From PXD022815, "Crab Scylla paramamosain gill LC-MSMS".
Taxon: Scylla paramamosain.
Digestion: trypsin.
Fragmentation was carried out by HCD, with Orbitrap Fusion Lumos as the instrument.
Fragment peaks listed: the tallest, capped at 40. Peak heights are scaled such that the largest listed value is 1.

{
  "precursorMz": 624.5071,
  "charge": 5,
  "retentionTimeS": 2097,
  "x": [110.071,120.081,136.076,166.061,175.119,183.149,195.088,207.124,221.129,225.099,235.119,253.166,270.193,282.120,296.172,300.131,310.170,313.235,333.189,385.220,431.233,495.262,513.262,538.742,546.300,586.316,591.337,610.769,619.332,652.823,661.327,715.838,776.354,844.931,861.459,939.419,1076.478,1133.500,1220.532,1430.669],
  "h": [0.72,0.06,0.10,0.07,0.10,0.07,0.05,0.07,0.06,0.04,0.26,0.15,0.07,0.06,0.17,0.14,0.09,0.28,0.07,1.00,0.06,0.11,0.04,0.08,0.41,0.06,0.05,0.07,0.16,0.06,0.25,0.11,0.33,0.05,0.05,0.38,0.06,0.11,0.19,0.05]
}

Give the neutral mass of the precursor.
The neutral mass is 3117.499 Da, from (m/z − 1.00728) × 5.

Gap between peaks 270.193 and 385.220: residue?
Spacing 115.027 -> aspartate (D), residue mass 115.027.

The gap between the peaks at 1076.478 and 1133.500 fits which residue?
Spacing 57.022 -> glycine (G), residue mass 57.021.

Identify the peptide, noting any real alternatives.
IRDPHLEQLSHTFNPLSGHYDDGGVSAR
Match probability: 99%

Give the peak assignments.
y1: 175.119
y3: 333.189
y6: 546.300
y7: 661.327
y8: 776.354
y9: 939.419
y10: 1076.478
y10++: 538.742
y11: 1133.500
y12: 1220.532
y12++: 610.769
y14: 1430.669
y14++: 715.838
b2: 270.193
b3: 385.220
b5: 619.332
b5++: 310.170
b7: 861.459
b7++: 431.233
b8++: 495.262
b14++: 844.931
b2-NH3: 253.166
b10-H2O++: 586.316
a5: 591.337
internal-GH: 195.088
internal-PH-CO: 207.124
internal-SH: 225.099
internal-PH: 235.119
internal-SGH: 282.120
Imm-H: 110.071
Imm-F: 120.081
Imm-Y: 136.076

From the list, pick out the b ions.
b2, b3, b5, b7, b8 and b14.

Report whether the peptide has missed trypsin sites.
Yes, 1: after R2.

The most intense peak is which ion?
Peak m/z 385.220 -> b3: the first 3 residues (IRD), charge 1+.